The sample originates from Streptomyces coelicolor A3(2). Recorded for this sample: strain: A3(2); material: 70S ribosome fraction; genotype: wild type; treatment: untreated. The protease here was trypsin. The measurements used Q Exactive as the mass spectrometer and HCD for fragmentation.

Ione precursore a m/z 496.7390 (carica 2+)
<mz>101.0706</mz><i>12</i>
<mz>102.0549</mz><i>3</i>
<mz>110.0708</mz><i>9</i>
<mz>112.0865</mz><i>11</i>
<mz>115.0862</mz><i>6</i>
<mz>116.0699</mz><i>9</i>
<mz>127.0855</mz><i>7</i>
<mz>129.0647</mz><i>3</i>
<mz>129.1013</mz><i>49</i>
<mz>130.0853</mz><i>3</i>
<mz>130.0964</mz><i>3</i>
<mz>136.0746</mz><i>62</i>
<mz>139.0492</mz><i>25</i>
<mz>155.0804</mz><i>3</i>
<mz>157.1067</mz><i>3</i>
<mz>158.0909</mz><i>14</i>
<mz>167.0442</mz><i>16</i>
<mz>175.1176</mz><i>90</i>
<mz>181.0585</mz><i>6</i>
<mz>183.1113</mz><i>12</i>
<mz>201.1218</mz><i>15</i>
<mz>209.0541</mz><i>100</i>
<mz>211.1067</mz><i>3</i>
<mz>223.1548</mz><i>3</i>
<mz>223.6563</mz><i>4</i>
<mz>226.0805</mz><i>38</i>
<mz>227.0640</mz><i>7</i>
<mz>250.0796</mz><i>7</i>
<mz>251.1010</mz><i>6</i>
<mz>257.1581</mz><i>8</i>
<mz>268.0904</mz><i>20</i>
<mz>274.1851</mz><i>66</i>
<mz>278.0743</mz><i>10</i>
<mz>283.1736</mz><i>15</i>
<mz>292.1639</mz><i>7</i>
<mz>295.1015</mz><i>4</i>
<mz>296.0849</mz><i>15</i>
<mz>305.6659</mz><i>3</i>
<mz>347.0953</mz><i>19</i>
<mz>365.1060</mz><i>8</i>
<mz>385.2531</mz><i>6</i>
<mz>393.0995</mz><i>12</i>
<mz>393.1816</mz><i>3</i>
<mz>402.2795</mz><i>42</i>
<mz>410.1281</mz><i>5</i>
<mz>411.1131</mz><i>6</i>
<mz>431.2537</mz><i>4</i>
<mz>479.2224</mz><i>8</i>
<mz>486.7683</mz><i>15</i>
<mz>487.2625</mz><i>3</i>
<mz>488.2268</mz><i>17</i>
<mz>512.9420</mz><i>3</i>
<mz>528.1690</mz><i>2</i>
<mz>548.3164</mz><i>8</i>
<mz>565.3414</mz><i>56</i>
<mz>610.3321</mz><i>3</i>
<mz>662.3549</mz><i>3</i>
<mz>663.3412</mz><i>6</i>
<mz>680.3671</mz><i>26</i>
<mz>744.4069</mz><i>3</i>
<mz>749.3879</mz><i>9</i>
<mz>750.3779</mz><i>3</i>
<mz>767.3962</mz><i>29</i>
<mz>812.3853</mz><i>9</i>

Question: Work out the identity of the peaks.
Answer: y1+ +R at 175.1176, y2+ +V at 274.1851, y3+ +K at 402.2795, y4+ +Y at 565.3414, y4++ at 283.1736, y5+ +D at 680.3671, y6+ +S at 767.3962, b2+ +[Gln->pyro-Glu]-QN at 226.0805, y1-H2O+ at 157.1067, y1-NH3+ at 158.0909, y2-NH3+ at 257.1581, y3-NH3+ at 385.2531, y4-NH3+ at 548.3164, y5-H2O+ at 662.3549, y5-NH3+ at 663.3412, y6-H2O+ at 749.3879, y6-NH3+ at 750.3779, b2-NH3+ at 209.0541, b3-H2O+ at 295.1015, b3-NH3+ at 296.0849, b4-H2O+ at 410.1281, b4-NH3+ at 411.1131, parent-NH3++ at 488.2268, internal-YK at 292.1639, imm(Q) at 101.0706, imm(R-NH3) at 112.0865, imm(Y) at 136.0746

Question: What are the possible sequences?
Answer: [Gln->pyro-Glu]-QNSDYKVR
Match probability: 99%
Competing matches: none in contention